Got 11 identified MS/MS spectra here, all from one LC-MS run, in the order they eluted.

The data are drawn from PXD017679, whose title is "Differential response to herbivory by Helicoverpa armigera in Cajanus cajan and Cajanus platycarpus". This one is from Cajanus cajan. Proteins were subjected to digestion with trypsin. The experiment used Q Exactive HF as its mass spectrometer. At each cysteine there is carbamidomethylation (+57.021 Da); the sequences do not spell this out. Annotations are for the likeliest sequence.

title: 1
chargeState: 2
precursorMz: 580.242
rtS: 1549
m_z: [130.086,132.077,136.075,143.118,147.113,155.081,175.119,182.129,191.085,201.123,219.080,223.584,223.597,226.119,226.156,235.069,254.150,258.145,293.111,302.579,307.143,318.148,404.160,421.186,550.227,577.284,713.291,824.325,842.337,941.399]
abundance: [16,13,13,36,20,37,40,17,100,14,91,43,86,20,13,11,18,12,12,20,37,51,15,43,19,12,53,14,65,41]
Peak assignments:
ion	m/z
y1-NH3	130.09
imm Y	136.08
y1	147.11
b2-CH4SO	155.08
a2	191.09
b2	219.08
b3-CH4SO	254.15
int EY	293.11
y2	307.14
b3	318.15
y3-NH3	404.16
y3	421.19
y4	550.23
y5	713.29
y6-H2O	824.33
y6	842.34
y7	941.40
Proposed peptides: {"M(ox)AVEYENCK": "very high"}
Formula: C47H74N12O18S2
Calculated mass: 1158.4685 Da
Taxon: Cajanus cajan
Order not fixed by the main ion series: M1-A2

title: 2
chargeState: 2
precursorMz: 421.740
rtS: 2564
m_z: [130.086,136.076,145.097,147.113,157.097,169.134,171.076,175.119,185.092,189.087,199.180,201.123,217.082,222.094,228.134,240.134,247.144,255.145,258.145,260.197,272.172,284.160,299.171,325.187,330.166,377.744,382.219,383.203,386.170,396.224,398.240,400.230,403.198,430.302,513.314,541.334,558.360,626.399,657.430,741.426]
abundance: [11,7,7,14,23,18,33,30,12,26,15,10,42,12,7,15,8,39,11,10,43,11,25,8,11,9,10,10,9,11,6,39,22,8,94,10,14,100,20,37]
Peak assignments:
ion	m/z
y1	175.12
a2	189.09
b2	217.08
y2-NH3	255.15
y2	272.17
b3	330.17
y3-H2O	382.22
y3-NH3	383.20
y3	400.23
y4	513.31
y5	626.40
y6	741.43
Proposed peptides: {"TDLLQPR": "very high"}
Formula: C36H63N11O12
Calculated mass: 841.4658 Da
Taxon: Cajanus cajan
Order not fixed by the main ion series: none

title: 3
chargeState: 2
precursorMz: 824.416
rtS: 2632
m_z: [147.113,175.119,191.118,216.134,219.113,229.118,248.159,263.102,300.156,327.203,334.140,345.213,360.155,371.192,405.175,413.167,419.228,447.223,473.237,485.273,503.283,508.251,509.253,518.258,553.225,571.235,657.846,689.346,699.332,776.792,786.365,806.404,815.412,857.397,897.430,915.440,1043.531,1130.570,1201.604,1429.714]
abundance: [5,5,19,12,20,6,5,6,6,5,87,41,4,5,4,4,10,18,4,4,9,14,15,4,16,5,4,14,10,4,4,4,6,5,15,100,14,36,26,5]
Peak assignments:
ion	m/z
y1	147.11
a2	191.12
int SK	216.13
b2	219.11
int DL	229.12
y2	248.16
int FD	263.10
int DLA	300.16
y3-H2O	327.20
b3	334.14
y3	345.21
int PEGE	413.17
a4	419.23
b4	447.22
y5-H2O	485.27
y5	503.28
b5	518.26
int PEGEGT	571.24
y13++	657.85
y7	689.35
precursor-H2O++	815.41
y9-H2O	897.43
y9	915.44
y10	1043.53
y11	1130.57
y12	1201.60
y14	1429.71
Proposed peptides: {"AFDLASKPEGEGTPTK": "very high"}
Formula: C72H114N18O26
Calculated mass: 1646.8152 Da
Taxon: Cajanus cajan
Order not fixed by the main ion series: A1-F2, P8-E9, G10-E11, G12-T13

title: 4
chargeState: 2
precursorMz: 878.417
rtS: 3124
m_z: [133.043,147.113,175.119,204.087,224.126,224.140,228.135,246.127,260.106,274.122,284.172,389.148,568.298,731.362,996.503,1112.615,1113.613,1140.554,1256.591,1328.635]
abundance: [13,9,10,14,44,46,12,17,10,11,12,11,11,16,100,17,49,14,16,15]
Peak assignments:
ion	m/z
imm C(cam)	133.04
y1	147.11
b3	228.14
y2	284.17
int CLD	389.15
y4	568.30
y5	731.36
y8	996.50
y10	1140.55
Proposed peptides: {"GAVCLDGSPPAYHFHK": "high"}
Formula: C79H114N22O22S
Calculated mass: 1754.8199 Da
Taxon: Cajanus cajan
Order not fixed by the main ion series: G1-V3, C4-D6, G7-S8, P9-A11, H13-F14

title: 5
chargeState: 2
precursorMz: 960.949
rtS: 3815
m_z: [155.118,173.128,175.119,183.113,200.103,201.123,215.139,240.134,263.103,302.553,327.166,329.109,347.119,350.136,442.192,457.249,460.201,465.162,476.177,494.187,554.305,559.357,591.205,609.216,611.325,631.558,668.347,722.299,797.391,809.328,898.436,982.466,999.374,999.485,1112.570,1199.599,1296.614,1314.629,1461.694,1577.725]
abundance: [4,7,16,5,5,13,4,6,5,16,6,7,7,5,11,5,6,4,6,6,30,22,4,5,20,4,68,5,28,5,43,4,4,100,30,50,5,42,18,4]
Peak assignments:
ion	m/z
a2	173.13
y1	175.12
b2-H2O	183.11
b2	201.12
int LT	215.14
b3-H2O	240.13
int DF	263.10
b4-H2O	327.17
int SGSD	347.12
int SDF	350.14
b5-H2O	442.19
y4	457.25
b5	460.20
int SDFD	465.16
y5	554.31
y6	611.33
y7	668.35
b7	722.30
y8	797.39
b8	809.33
y9	898.44
y10-NH3	982.47
y10	999.49
y11	1112.57
y12	1199.60
y13-H2O	1296.61
y13	1314.63
y14	1461.69
Proposed peptides: {"LSGSDFDSLTTEGGPGPQR": "very high"}
Formula: C80H125N23O32
Calculated mass: 1919.8861 Da
Taxon: Cajanus cajan
Order not fixed by the main ion series: L1-S2, G3-D5, G16-Q18

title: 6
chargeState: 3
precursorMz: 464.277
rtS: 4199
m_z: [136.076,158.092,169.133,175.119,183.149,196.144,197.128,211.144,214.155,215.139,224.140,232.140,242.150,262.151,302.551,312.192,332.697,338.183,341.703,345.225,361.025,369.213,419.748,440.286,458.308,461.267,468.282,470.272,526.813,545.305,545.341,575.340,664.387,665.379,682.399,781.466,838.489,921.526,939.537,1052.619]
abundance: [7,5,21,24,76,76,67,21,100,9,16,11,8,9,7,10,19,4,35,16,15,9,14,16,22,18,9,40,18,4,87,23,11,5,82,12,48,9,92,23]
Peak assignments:
ion	m/z
y1-NH3	158.09
y1	175.12
int IP-CO	183.15
int LT-H2O	197.13
int IP	211.14
a2	214.16
int LT	215.14
b2-H2O	224.14
y2	232.14
b2	242.15
int PLT	312.19
y6-H2O++	332.70
int HSI	338.18
y6++	341.70
y3	345.23
int PLTG	369.21
y8++	419.75
y4	458.31
y9-H2O++	461.27
int PLTGV	468.28
y9++	470.27
y10++	526.81
y5	545.34
y11++	575.34
y6-H2O	664.39
y6-NH3	665.38
y6	682.40
y7	781.47
y8	838.49
y9-H2O	921.53
y9	939.54
y10	1052.62
Proposed peptides: {"QIPLTGVHSIIGR": "very high"}
Formula: C62H107N19O17
Calculated mass: 1389.8092 Da
Taxon: Cajanus cajan
Order not fixed by the main ion series: Q1-I2

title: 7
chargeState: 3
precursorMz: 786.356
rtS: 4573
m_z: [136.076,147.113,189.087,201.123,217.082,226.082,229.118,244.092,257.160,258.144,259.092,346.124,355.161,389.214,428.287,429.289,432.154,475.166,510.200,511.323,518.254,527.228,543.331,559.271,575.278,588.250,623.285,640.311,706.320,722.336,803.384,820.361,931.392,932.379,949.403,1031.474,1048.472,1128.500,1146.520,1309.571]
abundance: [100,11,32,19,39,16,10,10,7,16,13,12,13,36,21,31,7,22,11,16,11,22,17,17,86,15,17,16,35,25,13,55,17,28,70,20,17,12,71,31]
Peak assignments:
ion	m/z
imm Y	136.08
y1	147.11
a2	189.09
int SL	201.12
b2	217.08
int EN-H2O	226.08
int LD	229.12
int EN	244.09
y2-H2O	257.16
y2-NH3	258.14
int EE	259.09
b3	346.12
y3	389.21
int ENMG	432.15
b4	475.17
y4	518.25
y5	575.28
b5	588.25
y6	706.32
b7	803.38
y7	820.36
y8-H2O	931.39
y8-NH3	932.38
y8	949.40
y9	1048.47
b10-H2O	1128.50
b10	1146.52
b11	1309.57
Proposed peptides: {"SEEELKSLDDYVENMGENQK": "very high"}
Formula: C97H153N25O41S
Calculated mass: 2356.0377 Da
Taxon: Cajanus cajan
Order not fixed by the main ion series: S1-E2, K6-S7, L8-D10, N18-Q19

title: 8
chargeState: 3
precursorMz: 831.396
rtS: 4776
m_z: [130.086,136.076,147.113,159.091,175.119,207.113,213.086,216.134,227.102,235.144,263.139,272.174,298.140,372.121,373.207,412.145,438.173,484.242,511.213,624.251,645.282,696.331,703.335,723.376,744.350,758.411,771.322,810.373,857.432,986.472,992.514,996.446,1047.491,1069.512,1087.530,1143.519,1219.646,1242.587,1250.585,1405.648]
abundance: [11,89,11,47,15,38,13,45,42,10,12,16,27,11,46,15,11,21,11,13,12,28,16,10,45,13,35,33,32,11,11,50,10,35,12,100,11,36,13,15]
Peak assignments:
ion	m/z
y1-NH3	130.09
imm Y	136.08
y1	147.11
imm W	159.09
b2	216.13
int EP	227.10
int YV-CO	235.14
int YV	263.14
y3	373.21
int NGHE	438.17
y4-H2O	484.24
b7	645.28
y6	696.33
y11++	703.34
b8	744.35
y7	810.37
b9	857.43
b10	986.47
y8	996.45
b11-H2O	1069.51
b11	1087.53
y9	1143.52
y10	1242.59
b12	1250.59
y11	1405.65
Proposed peptides: {"SKEGGADVIETYVFWNGHEPEK": "very high"}
Formula: C112H162N28O37
Calculated mass: 2491.1656 Da
Taxon: Cajanus cajan
Order not fixed by the main ion series: S1-K2, E3-D7, G17-E19, P20-E21

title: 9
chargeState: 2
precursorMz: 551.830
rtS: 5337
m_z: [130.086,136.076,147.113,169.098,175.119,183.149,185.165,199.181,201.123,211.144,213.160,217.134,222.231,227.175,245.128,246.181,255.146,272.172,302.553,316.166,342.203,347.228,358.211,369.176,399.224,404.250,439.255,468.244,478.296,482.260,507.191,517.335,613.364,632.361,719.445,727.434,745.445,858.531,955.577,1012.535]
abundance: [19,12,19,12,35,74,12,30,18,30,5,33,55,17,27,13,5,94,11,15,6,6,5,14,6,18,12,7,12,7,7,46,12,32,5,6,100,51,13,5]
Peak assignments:
ion	m/z
y1-NH3	130.09
y1	147.11
int PI-CO	183.15
int II-CO	199.18
int TV	201.12
int PI	211.14
a2	217.13
int II	227.18
b2	245.13
y2	246.18
int IID	342.20
y3	347.23
b3	358.21
int IDLG	399.22
y4	404.25
int PIID	439.26
y9++	478.30
y5	517.34
y6	632.36
y7-H2O	727.43
y7	745.45
y8	858.53
y9	955.58
Proposed peptides: {"FPIIDLGTVK": "very high"}
Formula: C53H87N11O14
Calculated mass: 1101.6434 Da
Taxon: Cajanus cajan
Order not fixed by the main ion series: none

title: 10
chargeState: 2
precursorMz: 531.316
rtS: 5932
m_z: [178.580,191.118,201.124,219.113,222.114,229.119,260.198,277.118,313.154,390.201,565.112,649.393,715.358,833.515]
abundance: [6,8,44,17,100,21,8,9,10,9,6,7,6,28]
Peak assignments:
ion	m/z
a2	201.12
b2	229.12
y2	260.20
int LFE	390.20
y5	649.39
y7	833.52
Proposed peptides: {"VEALFELLK": "high"}
Formula: C51H84N10O14
Calculated mass: 1060.6168 Da
Taxon: Cajanus cajan
Order not fixed by the main ion series: V1-E2, A3-L4, F5-L7, L8-K9

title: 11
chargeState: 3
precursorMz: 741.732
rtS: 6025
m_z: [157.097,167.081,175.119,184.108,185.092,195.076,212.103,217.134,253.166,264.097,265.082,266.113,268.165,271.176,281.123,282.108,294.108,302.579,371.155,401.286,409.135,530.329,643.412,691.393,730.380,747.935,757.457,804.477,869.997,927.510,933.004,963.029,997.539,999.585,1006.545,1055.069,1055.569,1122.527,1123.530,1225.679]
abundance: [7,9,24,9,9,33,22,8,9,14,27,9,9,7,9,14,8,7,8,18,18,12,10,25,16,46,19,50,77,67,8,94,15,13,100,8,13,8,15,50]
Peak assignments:
ion	m/z
int PS-CO	157.10
int PS-H2O	167.08
y1	175.12
a2	184.11
int PS	185.09
b2-NH3	195.08
b2	212.10
y2-NH3	271.18
b3-H2O	281.12
b3-NH3	282.11
int PSAD	371.16
y3	401.29
y4	530.33
y5	643.41
y11++	691.39
y12++	747.94
y6	757.46
y13++	804.48
y14++	870.00
y15++	927.51
y16++	963.03
y17-H2O++	997.54
y8	999.59
y17++	1006.55
y18++	1055.07
y18++ 13C	1055.57
y10	1225.68
Proposed peptides: {"NPSADMLLRPEELNLELIR": "very high"}
Formula: C96H163N27O31S
Calculated mass: 2222.1729 Da
Taxon: Cajanus cajan
Order not fixed by the main ion series: P10-E11, E12-L13